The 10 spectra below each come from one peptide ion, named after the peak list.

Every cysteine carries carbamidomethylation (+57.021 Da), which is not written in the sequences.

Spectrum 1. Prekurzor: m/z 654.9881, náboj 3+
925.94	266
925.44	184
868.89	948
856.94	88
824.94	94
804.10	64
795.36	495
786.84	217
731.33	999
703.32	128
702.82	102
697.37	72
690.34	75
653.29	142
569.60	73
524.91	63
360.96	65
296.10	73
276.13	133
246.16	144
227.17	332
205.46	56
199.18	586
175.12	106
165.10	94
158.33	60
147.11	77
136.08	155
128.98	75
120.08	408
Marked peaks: y1 at 175.12, y2 at 246.16, y6 at 690.34, y12++ at 653.29, y13++ at 702.82, y14++ at 731.33, y15++ at 795.36, y16++ at 868.89, y17++ at 925.44, b2 at 227.17, y15-NH3++ at 786.84, a2 at 199.18, int FQ at 276.13, Imm-F at 120.08, y13++ iso1 at 703.32, y17++ iso1 at 925.94
Peptide: ILFQGVGGRDDDEVSEAR
Certainty: 99%
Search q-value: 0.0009; Order taken from the database: G7-D12, E13-E16

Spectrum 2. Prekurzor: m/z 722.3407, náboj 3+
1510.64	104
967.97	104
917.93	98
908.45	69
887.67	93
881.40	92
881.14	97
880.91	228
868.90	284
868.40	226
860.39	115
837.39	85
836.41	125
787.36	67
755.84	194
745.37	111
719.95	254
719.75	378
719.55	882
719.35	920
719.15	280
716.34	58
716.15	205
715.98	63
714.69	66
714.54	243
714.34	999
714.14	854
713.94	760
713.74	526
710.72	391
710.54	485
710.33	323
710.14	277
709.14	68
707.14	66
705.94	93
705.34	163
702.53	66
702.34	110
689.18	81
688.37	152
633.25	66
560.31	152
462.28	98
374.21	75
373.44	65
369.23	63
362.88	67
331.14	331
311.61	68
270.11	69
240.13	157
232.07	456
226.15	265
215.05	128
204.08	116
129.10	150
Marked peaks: y3 at 374.21, y5 at 560.31, y6 at 688.37, y13 at 1510.64, y13++ at 755.84, y15++ at 868.40, y16++ at 917.93, b2 at 232.07, b3 at 331.14, a2 at 204.08, precursor-H2O+++ at 716.34, y15++ iso1 at 868.90
Peptide: ACVVPKPGDYENM(ox)QSVQAR
Certainty: 90%
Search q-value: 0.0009; Order taken from the database: A1-C2, P5-K6, P7-M13, S15-V16, Q17-R19

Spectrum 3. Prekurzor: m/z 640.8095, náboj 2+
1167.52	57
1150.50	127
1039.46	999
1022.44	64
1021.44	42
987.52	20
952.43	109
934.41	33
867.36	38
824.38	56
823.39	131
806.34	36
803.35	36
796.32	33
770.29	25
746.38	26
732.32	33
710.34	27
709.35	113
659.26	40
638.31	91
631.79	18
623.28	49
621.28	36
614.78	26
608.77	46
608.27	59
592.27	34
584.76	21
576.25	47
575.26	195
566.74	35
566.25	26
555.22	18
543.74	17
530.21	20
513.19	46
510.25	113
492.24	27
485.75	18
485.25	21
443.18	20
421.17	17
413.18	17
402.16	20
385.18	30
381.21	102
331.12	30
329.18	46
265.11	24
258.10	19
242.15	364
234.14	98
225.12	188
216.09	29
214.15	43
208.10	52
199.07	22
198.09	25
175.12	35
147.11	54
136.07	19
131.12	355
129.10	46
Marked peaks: y1 at 147.11, y2 at 234.14, y3 at 381.21, y4 at 510.25, y5 at 638.31, y6 at 709.35, y7 at 823.39, y8 at 952.43, y9 at 1039.46, y10 at 1167.52, b2 at 242.15, b3 at 329.18, y1-H2O at 129.10, y4-H2O at 492.24, y5-NH3 at 621.28, y9-NH3 at 1022.44, y10-NH3 at 1150.50, y10-H2O++ at 575.26, b2-NH3 at 225.12, a2 at 214.15, int QS-H2O at 198.09, int QS at 216.09, int SEN at 331.12
Peptide: IQSENAQEFSK
Certainty: 99%
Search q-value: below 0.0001; Order taken from the database: none

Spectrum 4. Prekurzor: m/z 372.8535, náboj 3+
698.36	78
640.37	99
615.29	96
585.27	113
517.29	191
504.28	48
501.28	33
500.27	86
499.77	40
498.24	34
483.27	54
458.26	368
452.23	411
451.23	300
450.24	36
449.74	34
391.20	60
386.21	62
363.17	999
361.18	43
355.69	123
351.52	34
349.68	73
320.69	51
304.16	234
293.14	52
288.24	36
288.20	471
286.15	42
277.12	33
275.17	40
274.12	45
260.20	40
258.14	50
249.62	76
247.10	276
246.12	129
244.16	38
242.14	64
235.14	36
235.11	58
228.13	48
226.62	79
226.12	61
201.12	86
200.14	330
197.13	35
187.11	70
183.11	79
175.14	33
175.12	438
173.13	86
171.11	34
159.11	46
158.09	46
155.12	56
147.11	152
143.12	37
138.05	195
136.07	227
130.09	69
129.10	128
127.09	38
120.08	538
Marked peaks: y1 at 175.12, y3 at 361.18, y4 at 498.24, y4++ at 249.62, y5 at 585.27, y5++ at 293.14, y6 at 698.36, y6++ at 349.68, y8++ at 449.74, y1-NH3 at 158.09, y8++ iso1 at 450.24
Peptide: AM(ox)SLLSHADR
Certainty: 90%
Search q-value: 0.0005; Order taken from the database: A1-M2, S3-L4, A8-D9

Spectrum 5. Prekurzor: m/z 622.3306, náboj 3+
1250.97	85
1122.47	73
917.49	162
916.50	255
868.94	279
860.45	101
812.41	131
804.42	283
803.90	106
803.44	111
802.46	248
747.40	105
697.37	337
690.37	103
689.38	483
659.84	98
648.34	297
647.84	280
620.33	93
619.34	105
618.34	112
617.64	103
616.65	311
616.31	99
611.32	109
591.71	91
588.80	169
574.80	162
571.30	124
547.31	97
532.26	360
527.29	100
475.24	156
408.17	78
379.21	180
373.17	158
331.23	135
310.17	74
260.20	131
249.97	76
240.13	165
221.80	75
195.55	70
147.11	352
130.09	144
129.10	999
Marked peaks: y1 at 147.11, y2 at 260.20, y3 at 331.23, y5 at 547.31, y6 at 618.34, y7 at 689.38, y8 at 802.46, y9 at 916.50, y10++ at 527.29, y12++ at 619.34, y13++ at 647.84, y14++ at 697.37, y16++ at 804.42, y17++ at 868.94, b3 at 373.17, b5 at 571.30, b8 at 812.41, b9++ at 475.24, b10++ at 532.26, b11++ at 588.80, b13++ at 659.84, y1-H2O at 129.10, y1-NH3 at 130.09, b2-H2O at 240.13, precursor-NH3+++ at 616.65
Peptide: KEDVVGPSHNIAASEALK
Certainty: 99%
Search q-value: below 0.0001; Order taken from the database: P7-S8, S14-E15

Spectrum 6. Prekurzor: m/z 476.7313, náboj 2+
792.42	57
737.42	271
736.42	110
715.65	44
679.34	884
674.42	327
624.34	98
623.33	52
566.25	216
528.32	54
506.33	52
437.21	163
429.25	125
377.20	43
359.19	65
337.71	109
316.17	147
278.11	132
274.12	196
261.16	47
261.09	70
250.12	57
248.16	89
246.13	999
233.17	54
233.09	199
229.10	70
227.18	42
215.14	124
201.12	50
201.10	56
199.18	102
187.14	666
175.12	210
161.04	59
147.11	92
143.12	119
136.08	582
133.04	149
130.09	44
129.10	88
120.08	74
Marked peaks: y1 at 175.12, y3 at 437.21, y4 at 566.25, y5 at 679.34, y6 at 792.42, b2 at 274.12, a1 at 133.04, a2 at 246.13, Imm-F at 120.08
Peptide: CILEFDR
Certainty: 99%
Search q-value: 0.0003; Order taken from the database: F5-D6

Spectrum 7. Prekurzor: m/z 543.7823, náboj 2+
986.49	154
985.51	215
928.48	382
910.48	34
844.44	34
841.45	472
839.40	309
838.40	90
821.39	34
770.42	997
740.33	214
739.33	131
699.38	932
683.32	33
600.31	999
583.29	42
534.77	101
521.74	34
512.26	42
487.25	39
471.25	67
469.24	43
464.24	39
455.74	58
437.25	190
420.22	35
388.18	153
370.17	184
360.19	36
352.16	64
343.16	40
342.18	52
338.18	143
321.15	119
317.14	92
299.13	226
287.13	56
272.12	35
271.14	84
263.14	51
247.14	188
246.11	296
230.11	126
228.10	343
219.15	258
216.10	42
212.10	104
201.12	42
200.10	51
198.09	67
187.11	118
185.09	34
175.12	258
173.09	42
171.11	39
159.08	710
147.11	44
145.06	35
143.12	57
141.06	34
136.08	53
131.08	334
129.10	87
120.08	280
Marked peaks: y1 at 175.12, y2 at 338.18, y3 at 437.25, y4 at 600.31, y5 at 699.38, y6 at 770.42, y7 at 841.45, y8 at 928.48, y9 at 985.51, b2 at 159.08, b3 at 246.11, b4 at 317.14, b5 at 388.18, b6 at 487.25, y2-NH3 at 321.15, y3-NH3 at 420.22, y4-NH3 at 583.29, y8-H2O at 910.48, y8-H2O++ at 455.74, b2-H2O at 141.06, b3-H2O at 228.10, b4-H2O at 299.13, b5-H2O at 370.17, b6-H2O at 469.24, a2 at 131.08, a5 at 360.19, precursor-H2O++ at 534.77, int AV-CO at 143.12, int GS at 145.06, int AV at 171.11, int GSA-H2O at 198.09, int SAA-H2O at 212.10, int GSA at 216.10, int SAA at 230.11, int VY at 263.14, int GSAA at 287.13, Imm-Y at 136.08
Peptide: TGSAAVYVYR
Certainty: 99%
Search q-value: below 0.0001; Order taken from the database: none

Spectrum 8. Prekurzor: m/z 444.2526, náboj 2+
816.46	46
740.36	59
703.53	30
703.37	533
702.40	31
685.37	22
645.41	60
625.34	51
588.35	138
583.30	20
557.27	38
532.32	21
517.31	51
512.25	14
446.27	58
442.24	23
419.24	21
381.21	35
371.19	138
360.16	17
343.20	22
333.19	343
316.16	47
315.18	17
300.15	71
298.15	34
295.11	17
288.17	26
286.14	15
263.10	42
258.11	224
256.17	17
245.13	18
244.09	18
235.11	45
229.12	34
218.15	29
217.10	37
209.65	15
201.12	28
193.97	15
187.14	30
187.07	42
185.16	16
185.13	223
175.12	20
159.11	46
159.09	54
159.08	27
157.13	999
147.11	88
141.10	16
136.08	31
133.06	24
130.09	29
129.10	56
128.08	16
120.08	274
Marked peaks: y1 at 147.11, y2 at 333.19, y3 at 446.27, y4 at 517.31, y5 at 588.35, y6 at 703.37, y7 at 816.46, b2 at 185.13, b3 at 300.15, b4 at 371.19, y1-H2O at 129.10, y1-NH3 at 130.09, y2-NH3 at 316.16, y6-H2O at 685.37, a2 at 157.13, a4 at 343.20, int DA-CO at 159.08, int DA at 187.07, int LD-CO at 201.12, int LD at 229.12, int DAA at 258.11, Imm-W at 159.09
Peptide: ALDAAIWK
Certainty: 99%
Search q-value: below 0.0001; Order taken from the database: none

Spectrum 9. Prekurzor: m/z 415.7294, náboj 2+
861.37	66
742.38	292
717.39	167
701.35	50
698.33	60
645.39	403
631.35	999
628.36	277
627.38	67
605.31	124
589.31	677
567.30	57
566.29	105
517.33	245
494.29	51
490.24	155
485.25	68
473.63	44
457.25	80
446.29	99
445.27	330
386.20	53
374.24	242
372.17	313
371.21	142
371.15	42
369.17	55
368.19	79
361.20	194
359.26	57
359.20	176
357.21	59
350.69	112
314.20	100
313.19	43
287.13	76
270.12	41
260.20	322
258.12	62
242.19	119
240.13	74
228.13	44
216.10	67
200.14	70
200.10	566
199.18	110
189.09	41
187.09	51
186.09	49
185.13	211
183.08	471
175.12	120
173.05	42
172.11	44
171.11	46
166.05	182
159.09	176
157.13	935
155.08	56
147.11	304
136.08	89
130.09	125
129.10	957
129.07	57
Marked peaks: y1 at 147.11, y2 at 260.20, y3 at 374.24, y4 at 445.27, y5 at 631.35, b2 at 200.10, y1-H2O at 129.10, y1-NH3 at 130.09, y2-H2O at 242.19, y3-NH3 at 357.21, y6-NH3 at 742.38, b2-NH3 at 183.08, a2 at 172.11, int WAN at 372.17, int WANL at 485.25, Imm-W at 159.09
Peptide: AQWANLK
Certainty: 98%
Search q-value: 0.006; Order taken from the database: A1-Q2

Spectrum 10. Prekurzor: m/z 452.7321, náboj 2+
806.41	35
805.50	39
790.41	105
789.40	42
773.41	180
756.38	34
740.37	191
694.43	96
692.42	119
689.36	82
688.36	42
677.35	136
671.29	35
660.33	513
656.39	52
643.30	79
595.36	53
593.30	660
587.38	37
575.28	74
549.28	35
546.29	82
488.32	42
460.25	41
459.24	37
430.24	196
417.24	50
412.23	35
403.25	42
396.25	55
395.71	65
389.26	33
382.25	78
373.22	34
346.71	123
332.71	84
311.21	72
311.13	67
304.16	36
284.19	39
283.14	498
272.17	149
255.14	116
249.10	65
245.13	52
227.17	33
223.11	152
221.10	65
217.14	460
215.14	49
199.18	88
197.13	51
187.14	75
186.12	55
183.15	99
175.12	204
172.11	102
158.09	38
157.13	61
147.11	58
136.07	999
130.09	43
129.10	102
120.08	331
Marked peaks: y1 at 175.12, y2 at 304.16, y3 at 417.24, y4 at 546.29, y5 at 660.33, y6 at 773.41, b2 at 245.13, y1-NH3 at 158.09, y5-NH3 at 643.30, y6-NH3 at 756.38, a2 at 217.14
Peptide: MLNELER
Certainty: 99%
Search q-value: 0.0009; Order taken from the database: none

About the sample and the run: Taxon: Caenorhabditis elegans. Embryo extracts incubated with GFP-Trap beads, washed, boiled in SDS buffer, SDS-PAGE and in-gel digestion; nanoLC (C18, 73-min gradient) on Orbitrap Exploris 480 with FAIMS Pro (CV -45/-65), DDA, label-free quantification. The sample: material: embryos; treatment: heat stress (26 °C); extract: GFP-Trap immunoprecipitation. The digest was prepared with trypsin. Data were collected with HCD fragmentation on Orbitrap Exploris 480.